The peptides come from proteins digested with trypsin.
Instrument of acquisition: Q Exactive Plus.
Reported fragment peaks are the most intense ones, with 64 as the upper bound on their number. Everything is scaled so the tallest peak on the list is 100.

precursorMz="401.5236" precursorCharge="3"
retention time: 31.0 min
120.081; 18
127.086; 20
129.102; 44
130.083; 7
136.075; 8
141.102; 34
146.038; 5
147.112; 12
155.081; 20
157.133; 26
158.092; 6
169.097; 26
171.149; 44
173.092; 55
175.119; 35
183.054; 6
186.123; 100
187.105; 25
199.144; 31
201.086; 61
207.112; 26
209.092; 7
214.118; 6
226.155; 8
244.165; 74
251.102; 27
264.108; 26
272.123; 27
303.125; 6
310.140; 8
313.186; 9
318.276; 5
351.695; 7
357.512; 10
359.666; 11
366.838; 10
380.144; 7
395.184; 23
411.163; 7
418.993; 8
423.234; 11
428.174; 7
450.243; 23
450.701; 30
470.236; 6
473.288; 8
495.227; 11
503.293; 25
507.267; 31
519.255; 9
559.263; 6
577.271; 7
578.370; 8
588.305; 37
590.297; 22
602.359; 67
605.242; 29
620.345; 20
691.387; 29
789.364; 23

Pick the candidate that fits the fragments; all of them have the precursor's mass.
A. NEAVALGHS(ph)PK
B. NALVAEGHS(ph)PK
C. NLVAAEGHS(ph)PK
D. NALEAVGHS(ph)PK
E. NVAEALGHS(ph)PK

Option E: NVAEALGHS(ph)PK.

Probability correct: 99%
Ions assigned: 129.102 y1-H2O; 147.112 y1; 186.123 a2; 214.118 b2; 226.155 y2-H2O; 244.165 y2; 272.123 int. AEA; 303.125 y5++; 313.186 y3-H3PO4; 359.666 y6++; 395.184 y7++; 411.163 y3; 450.243 y4-H3PO4; 450.701 y8-H2O++; 495.227 y9++; 507.267 y5-H3PO4; 605.242 y5; 620.345 y6-H3PO4; 691.387 y7-H3PO4; 789.364 y7